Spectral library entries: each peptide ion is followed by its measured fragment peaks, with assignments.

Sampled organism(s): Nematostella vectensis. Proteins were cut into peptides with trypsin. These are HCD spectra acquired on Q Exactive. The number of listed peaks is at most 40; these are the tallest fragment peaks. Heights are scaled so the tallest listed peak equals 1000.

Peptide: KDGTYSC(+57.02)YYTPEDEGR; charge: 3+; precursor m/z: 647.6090
(1080.521,102)
(1057.506,108)
(975.389,128) <b8>
(966.421,109) <y8>
(960.509,73)
(831.465,76)
(812.329,93) <b7>
(803.356,133) <y7>
(793.382,74)
(769.440,88)
(732.345,75)
(702.307,621) <y6>
(639.302,156)
(638.316,78)
(625.332,137)
(605.251,87) <y5>
(583.005,377)
(562.821,242)
(556.329,78)
(540.777,345)
(525.230,86)
(476.212,108) <y4>
(361.187,133) <y3>
(351.657,280) <y6(2+)>
(249.124,92)
(239.116,142)
(232.141,85) <y2>
(226.119,83) <b2-H2O>
(221.129,326)
(213.161,117)
(203.086,93)
(201.125,85)
(185.166,164)
(175.120,178) <y1>
(175.090,97)
(173.129,95)
(156.077,82)
(147.113,139)
(143.119,71)
(136.076,1000) <imm Y>
Confidence: confident

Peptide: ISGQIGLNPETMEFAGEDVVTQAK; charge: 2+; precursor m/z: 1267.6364
(2036.987,219)
(2035.943,129) <y19>
(1866.857,314)
(1865.877,176) <y17>
(1752.825,1000) <y16+i>
(1751.824,781) <y16>
(1526.724,140) <y14+i>
(1525.725,102) <y14>
(1425.679,182) <y13+i>
(1424.671,118) <y13>
(1294.636,157) <y12+i>
(1293.642,153) <y12>
(1164.596,170) <y11>
(1017.535,185) <y10>
(946.488,200) <y9>
(783.440,291) <b8>
(766.414,336) <b8-NH3>
(669.392,190) <b7>
(653.327,104)
(652.363,99) <b7-NH3>
(645.394,111) <y6>
(556.313,283) <b6>
(546.327,159) <y5>
(539.287,131) <b6-NH3>
(538.301,148) <b6-H2O>
(528.318,95) <y5-H2O>
(499.291,209) <b5>
(471.296,163) <a5>
(454.266,124)
(447.259,419) <y4>
(443.228,119)
(398.242,115) <int IGLN>
(386.205,641) <b4>
(358.210,99) <a4>
(346.208,89) <y3>
(299.174,87) <int GQI>
(275.172,156)
(273.120,277) <int SGQ>
(218.150,112) <y2>
(201.124,161) <b2>
Confidence: confident

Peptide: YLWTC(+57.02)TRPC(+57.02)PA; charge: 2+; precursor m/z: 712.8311
(1238.531,51)
(1148.502,742) <y9>
(1130.473,47)
(982.454,57)
(981.466,107) <b7>
(962.419,805) <y8>
(945.376,70)
(861.373,497) <y7>
(776.318,23)
(705.314,44)
(701.343,199) <y6>
(600.297,90) <y5>
(574.755,83) <y9(2+)>
(566.244,93) <y9-NH3(2+)>
(565.751,38) <y9-H2O(2+)>
(564.283,60) <b4>
(557.236,42)
(463.233,46) <b3>
(444.193,85) <y4>
(300.171,41) <int LW>
(288.135,73) <int WT>
(277.156,282) <b2>
(272.177,24) <int LW-CO>
(271.108,23)
(260.140,67) <int WT-CO>
(258.091,200) <int PC(+57.02)>
(249.161,858) <a2>
(230.096,39) <int PC(+57.02)-CO>
(187.108,441) <y2>
(159.092,1000) <imm W>
(141.102,43)
(136.087,22)
(136.076,911) <imm Y>
(133.043,39) <imm C(cam)>
(132.081,84)
(130.066,114)
(129.103,24)
(127.613,25)
(127.604,22)
(106.937,41)
Confidence: confident

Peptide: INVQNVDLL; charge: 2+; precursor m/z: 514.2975
(783.399,41) <b7>
(766.365,24)
(668.371,25) <b6>
(651.343,28) <b6-NH3>
(569.307,49) <b5>
(555.290,23)
(552.278,41) <b5-NH3>
(496.279,46)
(457.204,40) <int QNVD>
(455.263,45) <b4>
(342.176,48) <int NVQ>
(330.182,36)
(329.146,32) <int NVD>
(327.204,46) <b3>
(313.156,138)
(256.166,42)
(245.187,75) <y2>
(235.108,78)
(229.119,51) <int DL>
(228.135,172) <b2>
(214.119,46) <int NV>
(207.113,53)
(201.124,154) <int DL-CO>
(186.125,34) <int NV-CO>
(183.113,39)
(173.129,36)
(166.087,67)
(143.118,31)
(136.076,43)
(132.103,247) <y1>
(129.103,47)
(120.081,516)
(102.056,23)
(101.072,27) <imm Q>
(97.724,44)
(88.040,24) <imm D>
(86.097,1000) <imm L/I>
(84.081,34)
(84.045,29) <imm Q-NH3>
(72.082,191) <imm V>
Confidence: confident